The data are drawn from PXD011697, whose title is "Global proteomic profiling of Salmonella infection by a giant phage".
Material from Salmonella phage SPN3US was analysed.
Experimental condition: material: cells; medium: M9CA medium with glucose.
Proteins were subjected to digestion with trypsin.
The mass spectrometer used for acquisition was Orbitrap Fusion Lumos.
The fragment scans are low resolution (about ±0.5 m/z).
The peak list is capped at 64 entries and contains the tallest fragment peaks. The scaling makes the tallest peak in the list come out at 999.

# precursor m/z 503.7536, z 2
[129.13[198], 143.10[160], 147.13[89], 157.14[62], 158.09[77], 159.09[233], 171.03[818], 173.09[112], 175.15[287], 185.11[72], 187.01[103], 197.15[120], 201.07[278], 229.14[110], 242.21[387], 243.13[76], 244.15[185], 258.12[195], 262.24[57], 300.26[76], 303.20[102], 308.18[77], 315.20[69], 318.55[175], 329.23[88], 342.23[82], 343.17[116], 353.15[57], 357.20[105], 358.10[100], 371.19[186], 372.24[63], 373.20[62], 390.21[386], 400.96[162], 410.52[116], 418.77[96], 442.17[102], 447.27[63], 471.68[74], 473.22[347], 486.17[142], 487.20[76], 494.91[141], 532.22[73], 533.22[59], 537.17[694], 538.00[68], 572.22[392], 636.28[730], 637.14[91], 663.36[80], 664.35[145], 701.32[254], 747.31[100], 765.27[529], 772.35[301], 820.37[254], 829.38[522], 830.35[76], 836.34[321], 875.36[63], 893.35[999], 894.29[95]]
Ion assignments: 175.15 (y1), 303.20 (y2), 390.21 (y3), 537.17 (y4), 636.28 (y5), 318.55 (y5 2+), 765.27 (y6), 836.34 (y7), 418.77 (y7 2+), 893.35 (y8), 447.27 (y8 2+), 171.03 (b2), 242.21 (b3), 371.19 (b4), 157.14 (y1-H2O), 158.09 (y1-NH3), 747.31 (y6-H2O), 875.36 (y8-H2O), 353.15 (b4-H2O), 143.10 (a2), 343.17 (a4), 494.91 (p-H2O 2+), 538.00 (y4 13C), 637.14 (y5 13C), 894.29 (y8 13C)
Candidate: LGAEVM[Oxidation]SQR, 0.99
PTMs: oxidation on M6; Monoisotopic mass: 1005.4913 Da; Bond coverage: 8 of 8; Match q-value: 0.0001; Precursor neutral mass: 1005.493 Da